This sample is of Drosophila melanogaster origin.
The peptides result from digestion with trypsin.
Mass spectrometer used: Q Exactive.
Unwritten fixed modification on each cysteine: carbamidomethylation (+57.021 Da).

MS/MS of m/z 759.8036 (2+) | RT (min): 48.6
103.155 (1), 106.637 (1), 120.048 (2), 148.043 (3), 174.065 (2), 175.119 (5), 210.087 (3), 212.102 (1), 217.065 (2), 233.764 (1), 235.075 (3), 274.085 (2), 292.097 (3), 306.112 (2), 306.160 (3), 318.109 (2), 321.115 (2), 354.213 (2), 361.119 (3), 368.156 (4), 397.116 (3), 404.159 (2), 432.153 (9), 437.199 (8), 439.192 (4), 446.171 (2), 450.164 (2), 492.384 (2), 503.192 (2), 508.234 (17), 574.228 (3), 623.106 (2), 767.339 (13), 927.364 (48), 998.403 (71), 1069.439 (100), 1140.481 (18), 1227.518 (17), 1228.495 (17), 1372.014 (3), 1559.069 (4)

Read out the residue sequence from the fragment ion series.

In neutral form, the 2+ precursor at m/z 759.8036 has a mass of 1517.593 Da.

Series: y; read from: C-terminus; start: water plus a proton (19.018):
y1 175.119: +156.101 = R
y2 306.160: +131.041 = M
y3 437.199: +131.039 = M
y4 508.234: +71.035 = A
y6 767.339: +259.105 = maybe C(+57.02) + V, or M + Q; order not shown
y7 927.364: +160.025 = C(+57.02)
y8 998.403: +71.039 = A
y9 1069.439: +71.036 = A
y10 1140.481: +71.042 = A
y11 1227.518: +87.037 = S
What remains between the final y ion and the whole peptide (MH+)? 291.08 = maybe C(+57.02) + M; order not shown

For the b series, read from the N-terminus and start from a proton (1.007):
b? 292.097: +291.090 = maybe C(+57.02) + M; order not shown
b? 450.164: +158.067 = maybe A + S, or G + T; order not shown

That gives {291.090}SAAAC{259.105}AMMR; these steps do not settle the rest.

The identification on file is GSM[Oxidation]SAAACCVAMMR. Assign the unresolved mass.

Gap 291.090 -> GSM[Oxidation] (291.089)
Gap 259.105 -> C[Carbamidomethyl]V (259.099)
Calculated mass 1517.592 Da; observed 1517.593 Da.

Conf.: 99%
Fragment ions: y1 = 175.12 | internal SM[Oxidation]-18 = 217.07 | internal SM[Oxidation] = 235.08 | b3-18 = 274.09 | b3 = 292.10 | internal M[Oxidation]SA = 306.11 | y2 = 306.16 | b4-18 = 361.12 | b5-18 = 432.15 | y3 = 437.20 | b5 = 450.16 | b6-18 = 503.19 | y4 = 508.23 | b7-18 = 574.23 | y6 = 767.34 | y7 = 927.36 | y8 = 998.40 | y9 = 1069.44 | y10 = 1140.48 | y11 = 1227.52